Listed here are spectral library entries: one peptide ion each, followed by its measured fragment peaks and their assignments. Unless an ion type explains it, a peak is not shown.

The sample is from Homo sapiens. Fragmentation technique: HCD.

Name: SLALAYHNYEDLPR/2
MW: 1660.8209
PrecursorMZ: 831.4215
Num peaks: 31
110.072 141 imm. H
136.076 48 imm. Y
157.134 46 internal LA-CO
173.129 547 a2
175.120 167 y1
185.129 81 internal LA
201.124 999 b2
254.150 53 b3-H2O
255.146 69 y2-NH3
256.167 28 internal ALA
272.160 390 b3
301.130 39 internal YH
367.235 46 b4-H2O
385.256 330 y3
438.273 56 b5-H2O
456.287 49 b5
500.287 58 y4
522.251 144 y8^2
603.783 59 y9^2
629.328 37 y5
639.299 86 b11^2
695.846 54 b12^2
731.361 104 y12^2
756.403 31 b7
792.393 82 y6
822.911 38 prec-NH3^2
906.433 204 y7
1043.493 274 y8
1206.557 192 y9
1277.594 181 b11
1390.681 40 b12
Reliability: almost certain

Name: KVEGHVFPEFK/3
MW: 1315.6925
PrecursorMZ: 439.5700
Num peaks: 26
110.072 270 imm. H
120.081 815 imm. F
129.103 999 y1-H2O
130.087 319 y1-NH3
147.113 432 y1
199.108 180 b4-NH3^2
227.103 339 internal PE
245.130 67 internal FP
267.638 105 b5-NH3^2
276.152 239 b5^2
294.183 759 y2
317.174 74 b6-NH3^2
324.132 176 internal EGH
374.172 200 internal FPE
405.216 102 y3-H2O
423.201 198 internal VEGH
520.279 831 y4
534.269 291 b5-NH3
536.272 102 y9-H2O^2
545.276 81 y9^2
551.293 519 b5
594.806 188 y10^2
633.343 76 b6-NH3
667.344 390 y5
766.412 173 y6
797.433 86 b7
Reliability: highly likely

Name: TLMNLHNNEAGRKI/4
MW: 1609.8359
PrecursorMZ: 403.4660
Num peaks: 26
110.072 241 imm. H
187.144 999 a2
200.139 79 y3-NH3^2
215.139 104 b2
246.090 120 internal MN
251.150 104 internal LH
272.681 52 y5^2
365.192 91 internal NLH
385.220 102 y7-H2O^2
451.244 57 y8^2
473.319 247 y4
479.233 39 internal NLHN
511.264 99 y9-NH3^2
519.776 341 y9^2
544.359 348 y5
567.807 47 y10-NH3^2
576.319 139 y10^2
624.331 52 y11-H2O^2
624.826 134 y11-NH3^2
633.339 419 y11^2
690.350 53 y12-NH3^2
698.860 110 y12^2
787.440 108 y7
884.457 82 y8-NH3
901.484 230 y8
1038.539 75 y9
Reliability: almost certain

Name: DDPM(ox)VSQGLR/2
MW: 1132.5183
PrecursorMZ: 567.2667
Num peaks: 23
158.092 20 y1-NH3
175.119 75 y1
203.066 67 a2
231.062 41 b2
245.096 253 internal PM(ox)
310.103 29 b3-H2O
328.113 43 b3
344.164 55 internal PM(ox)V
345.225 66 y3
420.240 299 y8-CH4SO^2
443.235 17 y8-H2O^2
452.240 999 y8^2
457.139 18 b4-H2O
473.283 71 y4
475.150 53 b4
535.265 41 prec-CH4SO^2
543.289 17 y5-NH3
560.316 381 y5
659.384 371 y6
742.421 92 y7-CH4SO
806.421 110 y7
839.473 64 y8-CH4SO
903.474 80 y8
Reliability: almost certain